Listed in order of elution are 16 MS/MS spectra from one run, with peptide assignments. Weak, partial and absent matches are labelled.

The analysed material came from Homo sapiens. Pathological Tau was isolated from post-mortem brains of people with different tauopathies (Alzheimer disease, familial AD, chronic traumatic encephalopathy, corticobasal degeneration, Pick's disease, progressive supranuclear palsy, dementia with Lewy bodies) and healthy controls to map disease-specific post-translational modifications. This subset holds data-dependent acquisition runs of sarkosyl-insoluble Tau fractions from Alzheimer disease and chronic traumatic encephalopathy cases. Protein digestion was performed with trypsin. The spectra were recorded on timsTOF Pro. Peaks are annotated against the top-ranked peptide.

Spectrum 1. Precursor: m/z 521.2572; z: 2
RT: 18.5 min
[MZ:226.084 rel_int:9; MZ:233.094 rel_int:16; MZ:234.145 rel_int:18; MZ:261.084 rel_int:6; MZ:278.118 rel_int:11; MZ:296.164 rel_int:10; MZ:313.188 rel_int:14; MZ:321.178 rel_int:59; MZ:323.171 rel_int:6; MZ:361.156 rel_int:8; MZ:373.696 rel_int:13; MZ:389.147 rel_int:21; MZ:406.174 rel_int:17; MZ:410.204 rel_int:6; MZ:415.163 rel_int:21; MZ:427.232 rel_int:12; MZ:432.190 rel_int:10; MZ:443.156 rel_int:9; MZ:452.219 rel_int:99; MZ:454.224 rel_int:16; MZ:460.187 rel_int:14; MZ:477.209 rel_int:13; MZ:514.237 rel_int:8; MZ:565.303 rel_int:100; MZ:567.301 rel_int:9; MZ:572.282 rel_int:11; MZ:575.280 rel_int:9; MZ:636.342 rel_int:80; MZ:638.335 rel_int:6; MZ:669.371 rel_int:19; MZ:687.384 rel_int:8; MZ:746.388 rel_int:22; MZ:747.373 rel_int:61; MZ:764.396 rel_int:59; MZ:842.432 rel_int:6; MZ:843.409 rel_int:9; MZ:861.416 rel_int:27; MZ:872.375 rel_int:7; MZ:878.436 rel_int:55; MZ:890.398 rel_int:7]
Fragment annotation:
234.145 → y2+
321.178 → y3+
452.219 → y4+
565.303 → y5+
636.342 → y6+
764.396 → y7+
878.436 → y8+
278.118 → b2+
406.174 → b3+
477.209 → b4+
746.388 → y7-H2O+
747.373 → y7-NH3+
373.696 → y7-H2O++
861.416 → y8-NH3+
261.084 → b2-NH3+
389.147 → b3-NH3+
460.187 → b4-NH3+
572.282 → b5-H2O+
313.188 → internal QAI
427.232 → internal NQAI
Top candidate: YNQAIMSSK
Estimated confidence: 99%
Mass error: +3.6 ppm | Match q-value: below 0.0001 | Protein: Methylcrotonoyl-CoA carboxylase beta chain, mitochondrial (MCCC2, Q9HCC0) | Species: Homo sapiens

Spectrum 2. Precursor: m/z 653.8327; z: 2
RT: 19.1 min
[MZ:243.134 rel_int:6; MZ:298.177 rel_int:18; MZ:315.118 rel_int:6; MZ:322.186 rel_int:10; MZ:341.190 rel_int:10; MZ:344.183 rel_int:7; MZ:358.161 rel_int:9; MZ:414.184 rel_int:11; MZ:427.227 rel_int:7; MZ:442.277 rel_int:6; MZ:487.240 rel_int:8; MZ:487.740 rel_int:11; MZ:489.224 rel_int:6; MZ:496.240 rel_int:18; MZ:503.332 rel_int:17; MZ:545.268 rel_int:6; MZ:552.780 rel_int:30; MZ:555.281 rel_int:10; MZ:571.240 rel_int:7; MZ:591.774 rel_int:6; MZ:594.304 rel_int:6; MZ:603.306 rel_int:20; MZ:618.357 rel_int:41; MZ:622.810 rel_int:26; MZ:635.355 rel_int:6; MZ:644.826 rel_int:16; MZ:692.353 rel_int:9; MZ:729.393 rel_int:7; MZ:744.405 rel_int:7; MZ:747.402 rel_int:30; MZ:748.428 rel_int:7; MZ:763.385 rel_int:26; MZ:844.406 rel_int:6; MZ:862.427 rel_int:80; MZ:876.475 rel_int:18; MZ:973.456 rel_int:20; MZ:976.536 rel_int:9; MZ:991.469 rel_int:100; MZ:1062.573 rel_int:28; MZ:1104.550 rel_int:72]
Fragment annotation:
503.332 → y4+
618.357 → y5+
747.402 → y6+
862.427 → y7+
991.469 → y8+
496.240 → y8++
1104.550 → y9+
552.780 → y9++
603.306 → y10++
729.393 → y6-H2O+
844.406 → y7-H2O+
973.456 → y8-H2O+
487.240 → y8-H2O++
594.304 → y10-H2O++
298.177 → b3-H2O+
427.227 → b4-H2O+
644.826 → parent-H2O++
243.134 → internal IE
344.183 → internal TIE
358.161 → internal IED
Top candidate: TTIEDEDTKVR
Estimated confidence: 99%
Mass error: +7.4 ppm | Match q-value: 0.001 | Protein: Calcium/calmodulin-dependent protein kinase type II subunit alpha (CAMK2A, Q9UQM7) | Species: Homo sapiens

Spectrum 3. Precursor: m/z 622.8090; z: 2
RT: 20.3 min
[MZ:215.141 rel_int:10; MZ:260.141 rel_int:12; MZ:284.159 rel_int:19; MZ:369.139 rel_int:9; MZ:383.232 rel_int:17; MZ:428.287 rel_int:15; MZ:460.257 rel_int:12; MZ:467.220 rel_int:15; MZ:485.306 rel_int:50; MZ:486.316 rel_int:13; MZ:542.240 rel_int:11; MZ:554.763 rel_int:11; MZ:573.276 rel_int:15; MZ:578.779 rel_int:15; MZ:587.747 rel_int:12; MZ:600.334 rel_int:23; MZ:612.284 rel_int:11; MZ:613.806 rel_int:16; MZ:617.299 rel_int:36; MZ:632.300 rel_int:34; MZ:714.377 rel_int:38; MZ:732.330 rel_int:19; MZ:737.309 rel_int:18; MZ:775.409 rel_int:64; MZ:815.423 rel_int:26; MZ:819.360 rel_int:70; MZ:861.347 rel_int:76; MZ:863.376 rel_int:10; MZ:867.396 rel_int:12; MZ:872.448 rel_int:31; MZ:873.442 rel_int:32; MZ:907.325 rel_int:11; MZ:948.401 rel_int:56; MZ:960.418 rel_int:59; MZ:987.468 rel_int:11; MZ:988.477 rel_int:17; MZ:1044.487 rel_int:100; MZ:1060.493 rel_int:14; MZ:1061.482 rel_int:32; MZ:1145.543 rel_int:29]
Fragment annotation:
428.287 → y4+
485.306 → y5+
600.334 → y6+
714.377 → y7+
815.423 → y8+
872.448 → y9+
987.468 → y10+
1044.487 → y11+
1145.543 → y12+
573.276 → y12++
613.806 → parent-H2O++
Top candidate: VTGDGTNDGPALK
Estimated confidence: 99%
Mass error: -0.8 ppm | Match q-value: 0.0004

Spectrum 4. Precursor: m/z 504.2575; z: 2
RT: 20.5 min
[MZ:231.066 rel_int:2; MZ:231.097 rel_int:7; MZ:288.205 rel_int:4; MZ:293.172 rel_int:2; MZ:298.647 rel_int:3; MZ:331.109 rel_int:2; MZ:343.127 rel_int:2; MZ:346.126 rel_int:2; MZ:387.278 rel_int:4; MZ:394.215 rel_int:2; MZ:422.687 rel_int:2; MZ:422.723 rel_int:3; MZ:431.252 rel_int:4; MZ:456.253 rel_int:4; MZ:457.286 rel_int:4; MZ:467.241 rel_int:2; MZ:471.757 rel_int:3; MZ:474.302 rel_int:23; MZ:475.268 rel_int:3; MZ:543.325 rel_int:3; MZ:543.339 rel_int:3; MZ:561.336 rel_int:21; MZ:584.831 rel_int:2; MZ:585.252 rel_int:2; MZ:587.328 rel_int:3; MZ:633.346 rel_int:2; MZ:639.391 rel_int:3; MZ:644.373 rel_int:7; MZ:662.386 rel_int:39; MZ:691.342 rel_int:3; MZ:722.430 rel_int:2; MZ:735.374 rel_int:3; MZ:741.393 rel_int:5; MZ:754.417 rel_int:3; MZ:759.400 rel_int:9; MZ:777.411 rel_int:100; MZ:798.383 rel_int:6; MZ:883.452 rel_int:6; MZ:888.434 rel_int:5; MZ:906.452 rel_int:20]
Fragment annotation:
288.205 → y2+
387.278 → y3+
474.302 → y4+
561.336 → y5+
662.386 → y6+
777.411 → y7+
906.452 → y8+
231.097 → b2+
346.126 → b3+
543.325 → y5-H2O+
644.373 → y6-H2O+
759.400 → y7-H2O+
888.434 → y8-H2O+
Top candidate: TEDTSSVLR
Estimated confidence: 99%
Mass error: +7.3 ppm | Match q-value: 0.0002 | Protein: Propionyl-CoA carboxylase alpha chain, mitochondrial (PCCA, P05165) | Species: Homo sapiens

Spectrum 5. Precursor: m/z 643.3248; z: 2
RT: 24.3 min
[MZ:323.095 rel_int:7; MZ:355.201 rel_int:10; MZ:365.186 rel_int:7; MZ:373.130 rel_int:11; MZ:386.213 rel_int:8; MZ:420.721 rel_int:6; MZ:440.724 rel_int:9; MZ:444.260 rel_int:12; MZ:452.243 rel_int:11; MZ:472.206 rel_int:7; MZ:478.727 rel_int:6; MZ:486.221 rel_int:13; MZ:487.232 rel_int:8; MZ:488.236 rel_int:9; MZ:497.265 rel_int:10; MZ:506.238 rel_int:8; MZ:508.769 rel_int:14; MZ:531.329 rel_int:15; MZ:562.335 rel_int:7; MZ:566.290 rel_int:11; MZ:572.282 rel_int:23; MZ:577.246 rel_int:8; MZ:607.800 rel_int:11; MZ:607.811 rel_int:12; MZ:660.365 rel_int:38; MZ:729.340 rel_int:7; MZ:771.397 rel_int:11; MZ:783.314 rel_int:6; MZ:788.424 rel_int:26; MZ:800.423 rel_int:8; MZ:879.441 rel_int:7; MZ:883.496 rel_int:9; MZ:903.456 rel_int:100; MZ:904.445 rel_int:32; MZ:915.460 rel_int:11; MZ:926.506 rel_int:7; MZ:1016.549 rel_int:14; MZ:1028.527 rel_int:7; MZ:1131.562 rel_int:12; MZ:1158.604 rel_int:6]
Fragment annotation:
531.329 → y4+
660.365 → y5+
788.424 → y6+
903.456 → y7+
1016.549 → y8+
508.769 → y8++
1131.562 → y9+
566.290 → y9++
607.800 → y10++
771.397 → y6-NH3+
365.186 → b4-H2O+
472.206 → internal DLDQ
486.221 → internal LDQE
Top candidate: AT(-18.01)DLDQEVKER
Estimated confidence: 90%
Mass error: +3.2 ppm | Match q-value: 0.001 | Protein: Cullin-associated NEDD8-dissociated protein 2 (CAND2, O75155) | Species: Homo sapiens

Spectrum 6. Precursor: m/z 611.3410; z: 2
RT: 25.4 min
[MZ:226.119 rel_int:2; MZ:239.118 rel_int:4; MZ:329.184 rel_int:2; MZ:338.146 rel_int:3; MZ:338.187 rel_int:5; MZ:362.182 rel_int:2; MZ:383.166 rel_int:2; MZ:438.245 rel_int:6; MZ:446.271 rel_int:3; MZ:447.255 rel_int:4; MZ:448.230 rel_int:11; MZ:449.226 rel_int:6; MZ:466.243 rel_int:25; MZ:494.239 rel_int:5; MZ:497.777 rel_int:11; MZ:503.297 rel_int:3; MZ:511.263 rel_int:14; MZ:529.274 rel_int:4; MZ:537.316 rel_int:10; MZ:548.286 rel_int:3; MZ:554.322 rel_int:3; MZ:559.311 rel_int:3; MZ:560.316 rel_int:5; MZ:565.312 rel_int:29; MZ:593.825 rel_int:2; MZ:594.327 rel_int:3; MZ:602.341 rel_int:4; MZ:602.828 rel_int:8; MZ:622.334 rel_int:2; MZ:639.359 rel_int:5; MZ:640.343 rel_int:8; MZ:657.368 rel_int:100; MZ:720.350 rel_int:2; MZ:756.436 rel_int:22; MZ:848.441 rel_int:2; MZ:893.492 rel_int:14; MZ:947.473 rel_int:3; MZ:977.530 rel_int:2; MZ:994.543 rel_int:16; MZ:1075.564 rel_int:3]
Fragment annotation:
446.271 → y4+
503.297 → y5+
560.316 → y6+
657.368 → y7+
756.436 → y8+
893.492 → y9+
447.255 → y9++
994.543 → y10+
497.777 → y10++
554.322 → y11++
329.184 → b3+
466.243 → b4+
565.312 → b5+
947.473 → b10+
1075.564 → b11+
640.343 → y7-NH3+
977.530 → y10-NH3+
448.230 → b4-H2O+
548.286 → b5-NH3+
529.274 → b11-H2O++
438.245 → a4+
537.316 → a5+
602.341 → parent-H2O++
602.828 → parent-NH3++
383.166 → internal PGGGN
511.263 → internal PGGGNK
Top candidate: NITHVPGGGNKK
Estimated confidence: 99%
Mass error: +4.0 ppm | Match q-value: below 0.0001 | Protein: Microtubule-associated protein tau (MAPT, P10636) | Species: Homo sapiens

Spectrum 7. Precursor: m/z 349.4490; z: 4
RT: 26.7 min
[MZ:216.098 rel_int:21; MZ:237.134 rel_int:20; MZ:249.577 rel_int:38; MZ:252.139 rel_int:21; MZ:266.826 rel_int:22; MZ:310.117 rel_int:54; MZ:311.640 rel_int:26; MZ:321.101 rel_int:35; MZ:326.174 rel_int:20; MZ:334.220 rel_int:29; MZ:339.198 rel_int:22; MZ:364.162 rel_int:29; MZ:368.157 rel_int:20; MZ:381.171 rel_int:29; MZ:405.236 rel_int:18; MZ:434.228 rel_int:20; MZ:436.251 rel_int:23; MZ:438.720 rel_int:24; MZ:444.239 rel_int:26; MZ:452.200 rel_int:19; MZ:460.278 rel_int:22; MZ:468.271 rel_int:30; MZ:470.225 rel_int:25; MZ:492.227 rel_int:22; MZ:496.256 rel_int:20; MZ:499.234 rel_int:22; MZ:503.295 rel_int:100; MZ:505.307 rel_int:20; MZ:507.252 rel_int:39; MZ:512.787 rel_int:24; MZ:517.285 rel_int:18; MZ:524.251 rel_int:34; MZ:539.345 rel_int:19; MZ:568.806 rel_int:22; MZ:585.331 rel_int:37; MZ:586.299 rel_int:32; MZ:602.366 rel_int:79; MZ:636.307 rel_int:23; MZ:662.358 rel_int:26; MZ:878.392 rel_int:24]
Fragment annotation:
503.295 → y4+
602.366 → y5+
512.787 → y9++
585.331 → y5-NH3+
310.117 → internal GDH
Top candidate: IKELGDHVTNLR
Estimated confidence: 40%
Alternative assignments: none of these (confidence 60%)

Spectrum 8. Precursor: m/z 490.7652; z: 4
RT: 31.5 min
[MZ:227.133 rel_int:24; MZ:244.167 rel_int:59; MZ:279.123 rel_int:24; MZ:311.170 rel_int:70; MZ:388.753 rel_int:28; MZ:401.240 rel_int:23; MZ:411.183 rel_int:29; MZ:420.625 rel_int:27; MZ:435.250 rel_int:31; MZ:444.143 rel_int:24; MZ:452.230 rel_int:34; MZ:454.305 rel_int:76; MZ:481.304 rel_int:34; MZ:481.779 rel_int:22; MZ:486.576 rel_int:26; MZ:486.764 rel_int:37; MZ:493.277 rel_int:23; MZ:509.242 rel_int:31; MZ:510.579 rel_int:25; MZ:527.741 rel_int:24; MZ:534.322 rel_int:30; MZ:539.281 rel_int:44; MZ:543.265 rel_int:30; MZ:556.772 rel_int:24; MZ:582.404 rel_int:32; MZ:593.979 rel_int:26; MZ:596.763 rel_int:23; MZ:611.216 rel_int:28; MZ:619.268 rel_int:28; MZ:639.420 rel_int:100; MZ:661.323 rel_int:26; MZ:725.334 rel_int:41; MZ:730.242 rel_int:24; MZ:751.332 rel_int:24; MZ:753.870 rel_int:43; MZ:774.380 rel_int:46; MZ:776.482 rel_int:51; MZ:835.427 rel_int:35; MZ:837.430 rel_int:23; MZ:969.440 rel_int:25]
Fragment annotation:
244.167 → y2+
454.305 → y4+
582.404 → y5+
639.420 → y6+
776.482 → y7+
481.779 → y8++
661.323 → b12++
753.870 → b14++
311.170 → b4-H2O+
539.281 → b6-H2O+
Top candidate: GITGVEDKES(-18.01)WHGKPLPK
Estimated confidence: 10%
Alternative assignments: GITGVED(-18.01)KESWHGKPLPK (confidence 10%); GITGVEDKE(-18.01)SWHGKPLPK (confidence 5%); GITGVE(-18.01)DKESWHGKPLPK (confidence 5%); none of these (confidence 70%)
The fragments leave the site open.

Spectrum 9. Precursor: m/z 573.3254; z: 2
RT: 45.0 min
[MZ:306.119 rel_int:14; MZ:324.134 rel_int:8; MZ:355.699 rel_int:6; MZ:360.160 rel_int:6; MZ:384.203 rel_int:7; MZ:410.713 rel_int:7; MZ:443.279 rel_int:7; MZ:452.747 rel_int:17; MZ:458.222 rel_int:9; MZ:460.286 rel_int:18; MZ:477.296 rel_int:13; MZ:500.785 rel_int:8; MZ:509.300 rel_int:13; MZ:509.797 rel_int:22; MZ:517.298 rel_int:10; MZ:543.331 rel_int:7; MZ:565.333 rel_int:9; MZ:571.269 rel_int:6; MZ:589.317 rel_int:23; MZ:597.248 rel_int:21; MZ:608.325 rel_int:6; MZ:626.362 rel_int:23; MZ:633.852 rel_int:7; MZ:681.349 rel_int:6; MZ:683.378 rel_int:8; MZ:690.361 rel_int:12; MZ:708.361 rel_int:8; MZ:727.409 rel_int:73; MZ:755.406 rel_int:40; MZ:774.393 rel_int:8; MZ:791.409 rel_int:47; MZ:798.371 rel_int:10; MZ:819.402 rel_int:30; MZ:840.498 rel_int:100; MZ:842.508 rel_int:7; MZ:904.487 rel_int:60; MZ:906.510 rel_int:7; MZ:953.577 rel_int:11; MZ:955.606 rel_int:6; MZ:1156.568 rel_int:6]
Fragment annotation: no ion series assigned
Top candidate: unidentified

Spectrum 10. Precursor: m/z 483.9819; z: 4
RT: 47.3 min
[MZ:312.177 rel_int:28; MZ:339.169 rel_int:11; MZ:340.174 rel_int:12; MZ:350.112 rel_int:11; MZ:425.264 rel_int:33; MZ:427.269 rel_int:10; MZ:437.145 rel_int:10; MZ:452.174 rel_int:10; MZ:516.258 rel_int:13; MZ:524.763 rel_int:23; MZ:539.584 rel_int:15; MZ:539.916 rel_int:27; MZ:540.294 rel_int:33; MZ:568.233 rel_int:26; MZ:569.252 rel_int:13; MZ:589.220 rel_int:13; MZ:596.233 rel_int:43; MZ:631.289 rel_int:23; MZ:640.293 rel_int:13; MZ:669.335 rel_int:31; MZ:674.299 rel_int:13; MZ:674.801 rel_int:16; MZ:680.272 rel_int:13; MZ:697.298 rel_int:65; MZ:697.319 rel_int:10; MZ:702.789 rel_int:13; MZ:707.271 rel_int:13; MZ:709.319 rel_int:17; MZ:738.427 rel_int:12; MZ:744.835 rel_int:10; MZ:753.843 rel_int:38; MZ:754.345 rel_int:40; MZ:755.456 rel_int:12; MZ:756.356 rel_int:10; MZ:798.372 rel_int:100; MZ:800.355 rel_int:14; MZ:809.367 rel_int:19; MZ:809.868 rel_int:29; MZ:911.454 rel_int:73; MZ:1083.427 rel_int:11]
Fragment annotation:
312.177 → y2+
425.264 → y3+
540.294 → y4+
669.335 → y5+
798.372 → y6+
911.454 → y7+
524.763 → y8++
697.298 → y11++
753.843 → y12++
697.319 → b12++
516.258 → y8-NH3++
744.835 → y12-H2O++
809.367 → y13-NH3++
754.345 → y12++ 13C
809.868 → y13-NH3++ 13C
Top candidate: AQVQLDS(+27.99)DHLEEDIHR
Estimated confidence: 85%
Alternative assignments: none of these (confidence 15%)
Mass error: +0.6 ppm | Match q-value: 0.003 | Protein: Neurofilament medium polypeptide (NEFM, P07197) | Species: Homo sapiens

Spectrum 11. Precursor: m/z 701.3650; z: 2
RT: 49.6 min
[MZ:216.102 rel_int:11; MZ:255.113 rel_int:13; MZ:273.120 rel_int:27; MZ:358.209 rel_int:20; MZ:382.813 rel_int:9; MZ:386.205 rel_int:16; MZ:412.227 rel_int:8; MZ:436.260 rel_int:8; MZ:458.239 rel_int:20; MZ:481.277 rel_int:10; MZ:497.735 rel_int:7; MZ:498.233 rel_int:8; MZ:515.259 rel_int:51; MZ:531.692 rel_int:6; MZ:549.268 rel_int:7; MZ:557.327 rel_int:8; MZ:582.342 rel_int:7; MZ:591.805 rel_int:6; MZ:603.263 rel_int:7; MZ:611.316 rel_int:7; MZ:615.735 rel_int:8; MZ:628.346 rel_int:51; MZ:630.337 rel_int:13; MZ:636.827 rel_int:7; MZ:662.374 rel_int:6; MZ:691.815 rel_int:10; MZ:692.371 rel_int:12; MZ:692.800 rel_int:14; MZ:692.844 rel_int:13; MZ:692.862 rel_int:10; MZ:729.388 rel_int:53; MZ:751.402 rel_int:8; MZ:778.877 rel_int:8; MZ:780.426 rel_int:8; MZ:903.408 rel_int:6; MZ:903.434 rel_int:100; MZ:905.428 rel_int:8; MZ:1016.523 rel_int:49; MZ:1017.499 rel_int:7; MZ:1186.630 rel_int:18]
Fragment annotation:
458.239 → y4+
515.259 → y5+
628.346 → y6+
729.388 → y7+
903.434 → y8+
1016.523 → y9+
1186.630 → y11+
216.102 → b2+
273.120 → b3+
386.205 → b4+
498.233 → y5-NH3+
611.316 → y6-NH3+
255.113 → b3-H2O+
481.277 → b5-H2O+
358.209 → a4+
692.844 → parent-NH3++
Top candidate: NTGIIC(+71.04)TIGPAS(+27.99)R
Estimated confidence: 85%
Alternative assignments: none of these (confidence 15%)
Mass error: +5.2 ppm | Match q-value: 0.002 | Protein: Pyruvate kinase PKM (PKM, P14618) | Species: Homo sapiens

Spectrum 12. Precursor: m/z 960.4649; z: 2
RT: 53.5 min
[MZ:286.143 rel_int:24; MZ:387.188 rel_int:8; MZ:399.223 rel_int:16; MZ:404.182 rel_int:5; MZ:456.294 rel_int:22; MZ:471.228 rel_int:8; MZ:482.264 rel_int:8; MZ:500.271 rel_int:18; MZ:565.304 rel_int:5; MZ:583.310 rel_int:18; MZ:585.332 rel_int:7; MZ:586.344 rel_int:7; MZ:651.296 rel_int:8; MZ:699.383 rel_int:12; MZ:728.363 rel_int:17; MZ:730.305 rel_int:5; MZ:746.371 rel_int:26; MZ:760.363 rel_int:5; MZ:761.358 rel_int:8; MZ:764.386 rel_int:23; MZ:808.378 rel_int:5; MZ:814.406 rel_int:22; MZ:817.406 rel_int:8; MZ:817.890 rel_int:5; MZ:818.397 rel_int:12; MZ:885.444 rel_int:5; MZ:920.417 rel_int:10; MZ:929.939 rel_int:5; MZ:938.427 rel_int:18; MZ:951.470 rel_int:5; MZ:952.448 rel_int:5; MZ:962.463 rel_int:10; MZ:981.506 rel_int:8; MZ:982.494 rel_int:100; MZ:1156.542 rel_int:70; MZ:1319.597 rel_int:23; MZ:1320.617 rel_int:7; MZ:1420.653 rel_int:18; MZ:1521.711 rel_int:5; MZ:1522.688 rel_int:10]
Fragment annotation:
456.294 → y4+
585.332 → y5+
699.383 → y6+
814.406 → y7+
885.444 → y8+
982.494 → y9+
1156.542 → y10+
1319.597 → y11+
1420.653 → y12+
1521.711 → y13+
761.358 → y13++
817.890 → y14++
286.143 → b3+
399.223 → b4+
500.271 → b5+
764.386 → b7+
938.427 → b8+
651.296 → y11-H2O++
482.264 → b5-H2O+
583.310 → b6-H2O+
746.371 → b7-H2O+
920.417 → b8-H2O+
951.470 → parent-H2O++
Top candidate: GEVITTYC(+71.04)PAN(+0.98)NEPIAR
Estimated confidence: 90%
Alternative assignments: GEVITTYC(+71.04)PANN(+0.98)EPIAR (confidence 10%)
The fragments leave the site open.
Mass error: +3.0 ppm | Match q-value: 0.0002 | Protein: Alpha-aminoadipic semialdehyde dehydrogenase (ALDH7A1, P49419) | Species: Homo sapiens

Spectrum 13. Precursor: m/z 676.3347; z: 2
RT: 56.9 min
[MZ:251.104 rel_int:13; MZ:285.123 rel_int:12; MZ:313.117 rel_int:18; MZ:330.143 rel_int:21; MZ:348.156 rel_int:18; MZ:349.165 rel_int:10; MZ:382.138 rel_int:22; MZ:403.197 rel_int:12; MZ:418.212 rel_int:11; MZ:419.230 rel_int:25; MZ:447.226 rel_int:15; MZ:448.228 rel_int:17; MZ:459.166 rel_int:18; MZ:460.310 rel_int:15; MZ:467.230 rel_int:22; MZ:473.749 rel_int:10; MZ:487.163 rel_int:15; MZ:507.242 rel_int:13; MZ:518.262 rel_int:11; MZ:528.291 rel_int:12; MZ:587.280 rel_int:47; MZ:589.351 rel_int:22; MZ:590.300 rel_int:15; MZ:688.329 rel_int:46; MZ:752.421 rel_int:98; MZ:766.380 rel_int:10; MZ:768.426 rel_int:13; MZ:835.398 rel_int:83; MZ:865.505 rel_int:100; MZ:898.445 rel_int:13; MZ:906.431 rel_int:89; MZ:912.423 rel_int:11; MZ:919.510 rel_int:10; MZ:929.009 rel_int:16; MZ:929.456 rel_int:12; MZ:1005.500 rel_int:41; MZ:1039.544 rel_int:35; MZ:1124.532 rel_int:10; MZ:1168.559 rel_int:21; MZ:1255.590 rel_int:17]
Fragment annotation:
460.310 → y4+
589.351 → y5+
752.421 → y6+
865.505 → y7+
1039.544 → y8+
313.117 → b4+
487.163 → b5+
459.166 → a5+
Top candidate: S(-18.01)DAGC(+71.04)LYELTVK
Estimated confidence: 20%
Alternative assignments: SD(-18.01)AGC(+71.04)LYELTVK (confidence 20%); none of these (confidence 60%)
The fragments leave the site open.

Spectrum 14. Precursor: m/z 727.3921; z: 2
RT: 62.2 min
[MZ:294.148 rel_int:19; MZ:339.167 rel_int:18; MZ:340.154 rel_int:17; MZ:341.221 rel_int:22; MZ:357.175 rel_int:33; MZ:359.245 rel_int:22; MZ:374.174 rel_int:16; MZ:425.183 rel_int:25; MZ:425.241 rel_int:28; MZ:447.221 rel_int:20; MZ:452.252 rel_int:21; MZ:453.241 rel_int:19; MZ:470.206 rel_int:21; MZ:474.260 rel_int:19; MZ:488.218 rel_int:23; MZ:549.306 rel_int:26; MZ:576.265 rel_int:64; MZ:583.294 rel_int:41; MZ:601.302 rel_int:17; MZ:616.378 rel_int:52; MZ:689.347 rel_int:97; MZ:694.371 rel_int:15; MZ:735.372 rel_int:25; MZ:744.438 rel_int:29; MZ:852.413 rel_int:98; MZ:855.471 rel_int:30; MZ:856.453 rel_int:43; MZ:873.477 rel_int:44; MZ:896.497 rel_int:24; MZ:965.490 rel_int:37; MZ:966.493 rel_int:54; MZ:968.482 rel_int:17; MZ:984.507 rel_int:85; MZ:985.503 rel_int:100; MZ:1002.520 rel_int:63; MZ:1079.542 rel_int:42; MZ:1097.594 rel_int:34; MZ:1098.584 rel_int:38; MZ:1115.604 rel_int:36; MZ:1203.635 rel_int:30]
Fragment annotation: no ion series assigned
Top candidate: no peptide assigned

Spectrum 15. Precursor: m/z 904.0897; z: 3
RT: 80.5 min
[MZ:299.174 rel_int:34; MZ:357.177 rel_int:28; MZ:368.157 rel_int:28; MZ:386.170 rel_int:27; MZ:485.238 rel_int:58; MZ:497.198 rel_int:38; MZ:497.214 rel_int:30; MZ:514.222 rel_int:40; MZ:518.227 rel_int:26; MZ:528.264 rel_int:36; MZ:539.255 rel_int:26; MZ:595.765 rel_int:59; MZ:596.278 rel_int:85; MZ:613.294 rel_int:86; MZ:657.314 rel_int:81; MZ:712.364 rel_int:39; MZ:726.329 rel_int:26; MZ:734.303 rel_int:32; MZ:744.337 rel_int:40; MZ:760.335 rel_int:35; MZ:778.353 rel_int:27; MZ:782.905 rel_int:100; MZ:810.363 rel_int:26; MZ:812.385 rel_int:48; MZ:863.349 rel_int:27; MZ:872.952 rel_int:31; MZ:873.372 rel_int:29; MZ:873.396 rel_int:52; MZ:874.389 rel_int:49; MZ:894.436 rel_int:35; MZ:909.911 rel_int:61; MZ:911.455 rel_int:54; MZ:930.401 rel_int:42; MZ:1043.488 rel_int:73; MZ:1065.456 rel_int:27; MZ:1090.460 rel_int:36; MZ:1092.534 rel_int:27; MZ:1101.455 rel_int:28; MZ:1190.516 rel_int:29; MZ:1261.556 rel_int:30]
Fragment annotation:
1092.534 → y9+
528.264 → b5+
657.314 → b6+
744.337 → b7+
873.372 → b8+
930.401 → b9+
1043.488 → b10+
1190.516 → b11+
1261.556 → b12+
726.329 → b7-H2O+
357.177 → internal EVQ
514.222 → internal QQQE
Top candidate: VAEDLESEGLM(+15.99)AEEVQAVQQQEVY
Estimated confidence: 90%
Mass error: +5.4 ppm | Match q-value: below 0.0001 | Protein: Spectrin alpha chain, non-erythrocytic 1 (SPTAN1, Q13813) | Species: Homo sapiens

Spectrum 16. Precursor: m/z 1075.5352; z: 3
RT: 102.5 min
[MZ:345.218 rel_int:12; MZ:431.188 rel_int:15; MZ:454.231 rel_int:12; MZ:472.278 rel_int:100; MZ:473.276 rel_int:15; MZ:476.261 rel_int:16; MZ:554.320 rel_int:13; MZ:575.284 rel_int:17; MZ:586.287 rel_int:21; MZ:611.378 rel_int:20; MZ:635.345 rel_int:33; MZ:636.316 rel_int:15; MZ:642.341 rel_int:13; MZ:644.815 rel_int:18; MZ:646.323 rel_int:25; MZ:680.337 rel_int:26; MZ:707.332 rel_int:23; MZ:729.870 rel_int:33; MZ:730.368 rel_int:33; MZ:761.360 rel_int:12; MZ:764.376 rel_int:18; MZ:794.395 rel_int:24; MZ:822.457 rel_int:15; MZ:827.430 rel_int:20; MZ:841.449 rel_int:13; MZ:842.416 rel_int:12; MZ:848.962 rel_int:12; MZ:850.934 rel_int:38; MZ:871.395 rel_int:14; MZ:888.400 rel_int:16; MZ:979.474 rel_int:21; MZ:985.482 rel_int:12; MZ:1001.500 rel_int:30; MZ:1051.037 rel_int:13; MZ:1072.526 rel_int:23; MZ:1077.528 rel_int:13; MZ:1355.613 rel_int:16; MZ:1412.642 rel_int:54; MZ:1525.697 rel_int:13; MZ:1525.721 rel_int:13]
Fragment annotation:
472.278 → y4+
635.345 → y5+
764.376 → y6+
979.474 → y8+
1355.613 → y12+
1412.642 → y13+
1525.721 → y14+
575.284 → b6+
646.323 → b7+
1001.500 → b10+
1072.526 → b11+
871.395 → b9-NH3+
Top candidate: AFAGDIANQLATDAVQILGGN(+0.98)GFNTEYPVEK
Estimated confidence: 90%
Mass error: +5.1 ppm | Protein: Medium-chain specific acyl-CoA dehydrogenase, mitochondrial (ACADM, P11310) | Species: Homo sapiens